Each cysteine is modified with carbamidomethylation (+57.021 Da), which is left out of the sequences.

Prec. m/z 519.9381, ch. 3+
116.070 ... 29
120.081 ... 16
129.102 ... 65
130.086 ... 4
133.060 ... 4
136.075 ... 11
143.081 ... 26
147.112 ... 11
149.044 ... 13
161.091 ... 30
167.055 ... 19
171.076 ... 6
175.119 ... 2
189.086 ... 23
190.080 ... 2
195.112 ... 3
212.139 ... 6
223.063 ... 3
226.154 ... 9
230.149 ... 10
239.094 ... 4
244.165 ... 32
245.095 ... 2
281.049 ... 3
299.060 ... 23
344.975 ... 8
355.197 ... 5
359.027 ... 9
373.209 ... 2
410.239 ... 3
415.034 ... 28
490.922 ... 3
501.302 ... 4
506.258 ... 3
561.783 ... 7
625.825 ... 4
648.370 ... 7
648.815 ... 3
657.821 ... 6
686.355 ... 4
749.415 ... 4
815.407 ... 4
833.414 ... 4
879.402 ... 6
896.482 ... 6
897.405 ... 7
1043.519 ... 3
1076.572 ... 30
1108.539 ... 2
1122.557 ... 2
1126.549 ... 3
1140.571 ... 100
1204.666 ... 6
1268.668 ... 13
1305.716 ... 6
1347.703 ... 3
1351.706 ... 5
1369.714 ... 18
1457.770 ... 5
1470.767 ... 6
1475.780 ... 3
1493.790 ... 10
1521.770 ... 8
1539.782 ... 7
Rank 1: STTKPM[Oxidation]FTFKEPK (99%)
Theoretical neutral mass: 1556.7909 Da
Mass error: +1.0 ppm
Backbone bonds with an ion: 12 of 12
Order not fixed by the main ion series: none
Peaks accounted for:
- 1140.571: y9
- 129.102: y1-H2O
- 244.165: y2
- 161.091: a2
- 1076.572: y9-CH4SO
- 189.086: b2
- 1369.714: y11
- 120.081: immonium F
- 1268.668: y10
- 147.112: y1
- 230.149: int(TK)
- 226.154: y2-H2O
- 648.370: y5
- 561.783: y9-H2O^2
- 1305.716: y11-CH4SO
- 1470.767: y12
- 171.076: b2-H2O
- 212.139: int(TK-H2O)
- 1204.666: y10-CH4SO
- 896.482: y7
- 657.821: b11^2
- 1351.706: y11-H2O
- 355.197: y3-H2O
- 501.302: y4
- 130.086: y1-NH3
- 625.825: y10-H2O^2
- 749.415: y6
- 506.258: int(TFKE)
- 648.815: b11-H2O^2
- 1043.519: y8
- 490.922: y12^3
- 245.095: int(PM[Oxidation])
- 373.209: y3
- 1122.557: y9-H2O

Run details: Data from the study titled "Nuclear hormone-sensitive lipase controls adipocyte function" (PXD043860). The analysed material came from Homo sapiens. Digestion was done with trypsin. Instrument = Q Exactive. Fragment m/z values are singly charged equivalents where a charge could be assigned, and as recorded otherwise.